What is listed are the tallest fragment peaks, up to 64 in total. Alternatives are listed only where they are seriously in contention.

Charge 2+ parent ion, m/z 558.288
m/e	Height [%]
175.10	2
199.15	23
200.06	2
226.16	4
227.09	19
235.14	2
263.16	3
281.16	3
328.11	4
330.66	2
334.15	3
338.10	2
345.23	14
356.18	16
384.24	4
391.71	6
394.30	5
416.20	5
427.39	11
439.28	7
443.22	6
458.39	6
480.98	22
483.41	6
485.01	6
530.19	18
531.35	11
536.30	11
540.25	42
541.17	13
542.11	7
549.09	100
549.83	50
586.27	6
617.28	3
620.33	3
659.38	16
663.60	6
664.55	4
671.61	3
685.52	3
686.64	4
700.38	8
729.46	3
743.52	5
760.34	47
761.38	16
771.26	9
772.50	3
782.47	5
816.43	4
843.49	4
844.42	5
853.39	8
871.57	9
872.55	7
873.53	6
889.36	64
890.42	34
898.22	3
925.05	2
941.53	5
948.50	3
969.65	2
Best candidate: (+26)-SLETENAGLR 0.55
Peaks accounted for:
m/z 549.09: precursor-H2O++
m/z 889.36: y8
m/z 760.34: y7
m/z 890.42: y8 13C
m/z 199.15: a2
m/z 227.09: b2
m/z 530.19: y5
m/z 659.38: y6
m/z 356.18: b3
m/z 761.38: y7 13C
m/z 345.23: y3
m/z 771.26: b7
m/z 700.38: b6
m/z 439.28: b4-H2O
m/z 586.27: b5
m/z 416.20: y4
m/z 941.53: b9
m/z 338.10: b3-H2O
m/z 175.10: y1

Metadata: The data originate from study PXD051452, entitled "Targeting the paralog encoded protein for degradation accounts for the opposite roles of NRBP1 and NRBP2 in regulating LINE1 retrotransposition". This sample is of Homo sapiens origin. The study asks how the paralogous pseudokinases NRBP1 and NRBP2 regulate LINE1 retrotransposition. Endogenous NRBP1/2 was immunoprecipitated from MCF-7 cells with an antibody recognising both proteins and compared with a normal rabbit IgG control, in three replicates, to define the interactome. Digestion: trypsin. Low-resolution MS/MS; allow 0.5 m/z on fragment masses.